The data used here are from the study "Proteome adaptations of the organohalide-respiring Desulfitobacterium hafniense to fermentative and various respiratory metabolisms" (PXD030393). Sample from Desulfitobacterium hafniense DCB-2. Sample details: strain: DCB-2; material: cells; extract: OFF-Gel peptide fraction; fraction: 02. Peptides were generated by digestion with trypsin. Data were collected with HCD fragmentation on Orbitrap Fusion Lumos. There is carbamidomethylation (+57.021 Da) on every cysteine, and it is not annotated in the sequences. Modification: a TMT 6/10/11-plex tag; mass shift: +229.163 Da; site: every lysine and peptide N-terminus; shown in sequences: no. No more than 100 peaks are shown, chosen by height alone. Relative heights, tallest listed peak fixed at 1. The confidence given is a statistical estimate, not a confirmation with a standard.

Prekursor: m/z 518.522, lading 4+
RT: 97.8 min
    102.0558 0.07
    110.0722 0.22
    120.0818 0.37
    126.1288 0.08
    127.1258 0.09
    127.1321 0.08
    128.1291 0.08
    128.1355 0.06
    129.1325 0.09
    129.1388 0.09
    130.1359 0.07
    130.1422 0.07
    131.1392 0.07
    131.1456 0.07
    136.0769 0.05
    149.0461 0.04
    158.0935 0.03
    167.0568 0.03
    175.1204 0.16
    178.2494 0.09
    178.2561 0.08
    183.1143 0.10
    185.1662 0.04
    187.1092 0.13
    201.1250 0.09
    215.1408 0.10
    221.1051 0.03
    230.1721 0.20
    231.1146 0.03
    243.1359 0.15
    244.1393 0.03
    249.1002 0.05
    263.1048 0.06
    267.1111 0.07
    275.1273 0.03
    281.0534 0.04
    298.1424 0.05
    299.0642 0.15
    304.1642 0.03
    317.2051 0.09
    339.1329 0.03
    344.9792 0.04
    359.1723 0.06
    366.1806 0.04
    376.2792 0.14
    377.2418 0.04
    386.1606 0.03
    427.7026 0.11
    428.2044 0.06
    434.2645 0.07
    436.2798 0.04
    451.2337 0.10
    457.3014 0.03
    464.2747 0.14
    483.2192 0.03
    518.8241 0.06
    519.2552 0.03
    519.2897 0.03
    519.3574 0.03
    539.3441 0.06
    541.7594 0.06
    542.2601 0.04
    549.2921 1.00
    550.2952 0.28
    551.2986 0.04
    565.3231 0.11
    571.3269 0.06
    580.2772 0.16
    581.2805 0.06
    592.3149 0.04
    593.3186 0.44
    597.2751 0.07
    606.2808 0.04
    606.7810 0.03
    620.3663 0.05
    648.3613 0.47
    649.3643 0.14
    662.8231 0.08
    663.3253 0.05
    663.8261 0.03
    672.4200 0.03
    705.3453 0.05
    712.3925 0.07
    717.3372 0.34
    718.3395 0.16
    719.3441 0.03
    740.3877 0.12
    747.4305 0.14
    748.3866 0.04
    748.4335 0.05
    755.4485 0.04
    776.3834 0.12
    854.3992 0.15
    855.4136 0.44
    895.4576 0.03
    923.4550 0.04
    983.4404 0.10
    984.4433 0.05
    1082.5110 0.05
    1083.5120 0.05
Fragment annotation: 175.12 (y1 +R), 304.16 (y2 +E), 451.23 (y3 +F), 580.28 (y4 +E), 717.34 (y5 +H), 359.17 (y5^2), 854.40 (y6 +H), 427.70 (y6^2), 983.44 (y7 +E), 1082.51 (y8 +V), 541.76 (y8^2), 606.28 (y9^2 +E), 662.82 (y10^2 +L), 377.24 (b1 +F), 434.26 (b2 +G), 549.29 (b3 +D), 648.36 (b4 +V), 747.43 (b5 +V), 158.09 (y1-NH3), 483.22 (y7-H2O^2), 597.28 (y9-H2O^2), 620.37 (a4), 215.14 (internal-LE-CO), 243.14 (internal-LE), 249.10 (internal-EH-H2O), 267.11 (internal-EH), 275.13 (internal-HH), 366.18 (internal-VEH), 102.06 (E immonium), 110.07 (H immonium), 120.08 (F immonium), 230.17 (intact tag), 126.13 (reporter), 127.13 (reporter), 127.13 (reporter), 128.13 (reporter), 128.14 (reporter), 129.13 (reporter), 129.14 (reporter), 130.14 (reporter), 130.14 (reporter), 131.14 (reporter), 131.15 (reporter), 244.14 (internal-LE isotope), 428.20 (y6^2 isotope), 542.26 (y8^2 isotope), 550.30 (b3 isotope), 551.30 (b3 2nd isotope), 581.28 (y4 isotope), 606.78 (y9^2 isotope), 649.36 (b4 isotope), 663.33 (y10^2 isotope), 663.83 (y10^2 2nd isotope), 718.34 (y5 isotope), 719.34 (y5 2nd isotope), 748.43 (b5 isotope), 984.44 (y7 isotope), 1083.51 (y8 isotope)
What it could be:
1. FGDVVLEVEHHEFER | firm, 99%
PTMs: only the fixed ones
Theoretical neutral mass: 2070.0373 Da
Bond coverage: 14 of 14
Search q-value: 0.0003
Protein match: Pyruvate, phosphate dikinase (Dhaf_4251, B8FUI7)
Species: Desulfitobacterium hafniense
Observed mass: 2070.059 Da
Cleavage: one end was not made by the enzyme